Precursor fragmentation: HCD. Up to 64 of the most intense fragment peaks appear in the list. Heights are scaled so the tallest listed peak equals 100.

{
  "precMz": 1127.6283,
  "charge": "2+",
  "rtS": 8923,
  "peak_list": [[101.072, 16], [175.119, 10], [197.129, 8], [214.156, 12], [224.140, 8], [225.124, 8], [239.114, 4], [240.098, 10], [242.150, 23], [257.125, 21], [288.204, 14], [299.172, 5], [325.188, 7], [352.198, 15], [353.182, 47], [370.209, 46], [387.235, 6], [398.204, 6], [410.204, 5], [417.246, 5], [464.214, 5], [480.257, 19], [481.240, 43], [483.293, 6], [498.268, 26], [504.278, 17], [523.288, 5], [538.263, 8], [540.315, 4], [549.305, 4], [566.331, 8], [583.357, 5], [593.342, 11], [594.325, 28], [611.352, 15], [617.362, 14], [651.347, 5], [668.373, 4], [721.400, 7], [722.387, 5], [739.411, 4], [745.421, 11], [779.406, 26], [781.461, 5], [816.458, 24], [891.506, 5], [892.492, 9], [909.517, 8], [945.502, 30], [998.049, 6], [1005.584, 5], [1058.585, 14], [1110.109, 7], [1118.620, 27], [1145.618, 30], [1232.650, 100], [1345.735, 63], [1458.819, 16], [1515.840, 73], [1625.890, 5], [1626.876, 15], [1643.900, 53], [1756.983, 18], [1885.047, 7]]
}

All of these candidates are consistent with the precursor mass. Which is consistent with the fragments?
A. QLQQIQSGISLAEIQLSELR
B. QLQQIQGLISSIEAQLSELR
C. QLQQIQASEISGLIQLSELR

B, which is QLQQIQGLISSIEAQLSELR. Tally of matched b and y ions: 16 for A, 23 for B and 15 for C.

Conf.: confident, 99%
Ion assignments: a1+ = 101.07, y1+ = 175.12, a2+ = 214.16, b2-H2O+ = 224.14, b2-NH3+ = 225.12, b2+ = 242.15, internal-QQ = 257.13, y2+ = 288.20, internal-IQG = 299.17, b3-H2O+ = 352.20, b3-NH3+ = 353.18, b3+ = 370.21, y3+ = 417.25, b4-H2O+ = 480.26, b4-NH3+ = 481.24, internal-LQQI = 483.29, b4+ = 498.27, y4+ = 504.28, a5+ = 583.36, b5-H2O+ = 593.34, b5-NH3+ = 594.33, b5+ = 611.35, y5+ = 617.36, b6-H2O+ = 721.40, b6-NH3+ = 722.39, b6+ = 739.41, y6+ = 745.42, b7-NH3+ = 779.41, y7+ = 816.46, b8-H2O+ = 891.51, b8-NH3+ = 892.49, b8+ = 909.52, y8+ = 945.50, y18-H2O++ = 998.05, y9+ = 1058.59, precursor-H2O++ = 1118.62, y10+ = 1145.62, y11+ = 1232.65, y12+ = 1345.74, y13+ = 1458.82, y14+ = 1515.84, y15-H2O+ = 1625.89, y15-NH3+ = 1626.88, y15+ = 1643.90, y16+ = 1756.98, y17+ = 1885.05